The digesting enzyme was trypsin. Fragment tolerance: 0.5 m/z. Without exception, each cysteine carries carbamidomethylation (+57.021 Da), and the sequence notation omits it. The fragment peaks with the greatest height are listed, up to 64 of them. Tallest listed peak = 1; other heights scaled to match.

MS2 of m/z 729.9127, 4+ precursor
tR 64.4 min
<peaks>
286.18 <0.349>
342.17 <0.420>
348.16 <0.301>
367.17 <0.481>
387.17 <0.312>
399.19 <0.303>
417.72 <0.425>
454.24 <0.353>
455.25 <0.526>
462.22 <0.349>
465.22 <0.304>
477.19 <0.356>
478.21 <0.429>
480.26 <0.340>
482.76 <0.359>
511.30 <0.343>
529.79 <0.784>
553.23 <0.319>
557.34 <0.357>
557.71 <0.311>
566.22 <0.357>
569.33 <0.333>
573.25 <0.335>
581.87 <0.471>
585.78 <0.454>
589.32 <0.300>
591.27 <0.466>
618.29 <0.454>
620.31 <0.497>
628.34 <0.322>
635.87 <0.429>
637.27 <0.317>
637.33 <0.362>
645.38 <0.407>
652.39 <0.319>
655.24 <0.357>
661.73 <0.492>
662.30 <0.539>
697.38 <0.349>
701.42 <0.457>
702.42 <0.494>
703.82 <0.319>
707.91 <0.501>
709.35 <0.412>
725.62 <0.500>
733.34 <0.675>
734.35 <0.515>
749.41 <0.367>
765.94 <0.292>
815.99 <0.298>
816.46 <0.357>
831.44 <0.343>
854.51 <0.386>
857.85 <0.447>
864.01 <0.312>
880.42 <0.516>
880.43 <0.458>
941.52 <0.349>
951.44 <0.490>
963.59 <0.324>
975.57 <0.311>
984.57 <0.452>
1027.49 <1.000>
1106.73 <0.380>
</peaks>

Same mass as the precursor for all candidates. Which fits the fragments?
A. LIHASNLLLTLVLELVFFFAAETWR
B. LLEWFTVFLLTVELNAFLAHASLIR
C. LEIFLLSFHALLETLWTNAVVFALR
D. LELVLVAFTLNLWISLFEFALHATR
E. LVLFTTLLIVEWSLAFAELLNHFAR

The answer is LIHASNLLLTLVLELVFFFAAETWR, option A.

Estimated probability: 99%
Matched peaks: y3 462.22 | y4 591.27 | b12^2+ 645.38 | y5 662.30 | b13^2+ 701.42 | precursor-H2O^4+ 725.62 | y6 733.34 | b7 749.41 | b14^2+ 765.94 | y7 880.42 | b9 975.57 | y8 1027.49